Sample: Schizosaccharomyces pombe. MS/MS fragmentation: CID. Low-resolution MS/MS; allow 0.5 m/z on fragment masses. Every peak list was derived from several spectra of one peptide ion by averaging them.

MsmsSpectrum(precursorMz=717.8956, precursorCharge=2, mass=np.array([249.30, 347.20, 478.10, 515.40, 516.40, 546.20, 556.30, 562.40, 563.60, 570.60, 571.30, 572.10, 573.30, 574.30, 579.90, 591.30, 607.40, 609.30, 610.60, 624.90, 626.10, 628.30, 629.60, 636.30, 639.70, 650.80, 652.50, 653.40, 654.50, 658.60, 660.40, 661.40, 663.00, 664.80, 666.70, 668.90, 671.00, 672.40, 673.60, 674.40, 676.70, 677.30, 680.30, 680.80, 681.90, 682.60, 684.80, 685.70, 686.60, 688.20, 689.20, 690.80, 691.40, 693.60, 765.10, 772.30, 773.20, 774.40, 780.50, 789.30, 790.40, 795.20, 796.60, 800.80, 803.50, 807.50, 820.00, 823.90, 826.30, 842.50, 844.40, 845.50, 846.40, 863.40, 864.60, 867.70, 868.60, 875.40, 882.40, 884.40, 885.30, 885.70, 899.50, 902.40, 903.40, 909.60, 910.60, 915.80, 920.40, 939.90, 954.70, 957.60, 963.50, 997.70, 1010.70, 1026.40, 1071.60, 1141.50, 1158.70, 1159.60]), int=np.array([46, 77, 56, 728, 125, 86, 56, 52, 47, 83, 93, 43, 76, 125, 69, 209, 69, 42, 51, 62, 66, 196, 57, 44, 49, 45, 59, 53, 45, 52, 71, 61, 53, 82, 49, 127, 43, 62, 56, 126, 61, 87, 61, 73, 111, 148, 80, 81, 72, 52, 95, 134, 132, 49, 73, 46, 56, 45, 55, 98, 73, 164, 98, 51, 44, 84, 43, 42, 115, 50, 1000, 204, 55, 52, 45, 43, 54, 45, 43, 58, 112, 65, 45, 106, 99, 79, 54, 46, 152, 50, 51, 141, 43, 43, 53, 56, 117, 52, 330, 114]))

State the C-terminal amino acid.
Lysine, K.

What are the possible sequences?
LYSNIESLPASLK
Confidence in the match: 99%

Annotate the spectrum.
a2 249.30, y3 347.20, b4 478.10, y5 515.40, y5 13C 516.40, b5-H2O 573.30, b5-NH3 574.30, b5 591.30, y6 628.30, b7-H2O 789.30, b7 807.50, y8 844.40, y8 13C 845.50, b8-H2O 902.40, b8 920.40, y9 957.60, y10 1071.60, y11 1158.70, y11 13C 1159.60

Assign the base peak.
The identity of the m/z 844.40 peak is y8: the last 8 residues (ESLPASLK), charge 1+.

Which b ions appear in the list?
b4, b5, b7 and b8.